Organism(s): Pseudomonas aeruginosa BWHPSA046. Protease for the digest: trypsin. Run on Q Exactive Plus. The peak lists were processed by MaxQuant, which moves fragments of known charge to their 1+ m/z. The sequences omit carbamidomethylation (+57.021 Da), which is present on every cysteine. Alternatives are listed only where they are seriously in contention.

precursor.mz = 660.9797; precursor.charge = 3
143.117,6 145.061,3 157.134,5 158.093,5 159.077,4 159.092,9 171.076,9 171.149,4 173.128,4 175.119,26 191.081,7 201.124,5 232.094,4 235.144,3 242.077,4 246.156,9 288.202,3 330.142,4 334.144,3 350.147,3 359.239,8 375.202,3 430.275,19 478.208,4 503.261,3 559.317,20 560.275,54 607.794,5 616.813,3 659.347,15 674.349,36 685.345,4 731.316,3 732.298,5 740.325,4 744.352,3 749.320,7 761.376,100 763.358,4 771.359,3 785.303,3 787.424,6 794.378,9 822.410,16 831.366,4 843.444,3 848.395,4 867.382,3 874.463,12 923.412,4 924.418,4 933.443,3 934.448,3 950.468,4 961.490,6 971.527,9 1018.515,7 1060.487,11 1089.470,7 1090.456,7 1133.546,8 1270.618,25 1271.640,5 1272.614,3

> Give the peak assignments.
761.376: y7
674.349: y6
175.119: y1
559.317: y5
430.275: y4
874.463: y8
1133.546: y11
359.239: y3
1090.456: b13-NH3
1089.470: b13-H2O
1018.515: y10
749.320: b9
961.490: y9
732.298: b9-NH3
201.124: internal SL
607.794: y12-H2O^2
158.093: y1-NH3
173.128: internal SL-CO
848.395: b10
831.366: b10-NH3
330.142: internal GANS
731.316: b9-H2O
145.061: internal SG
744.352: y7-NH3
288.202: y2
616.813: y12^2

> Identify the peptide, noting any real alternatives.
AGYGANSGAVDGSLSDEAALR (confidence 99%)

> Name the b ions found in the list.
b9 and b10.

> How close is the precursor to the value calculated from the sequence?
The error is -0.6 ppm relative to the theoretical m/z of 660.9801.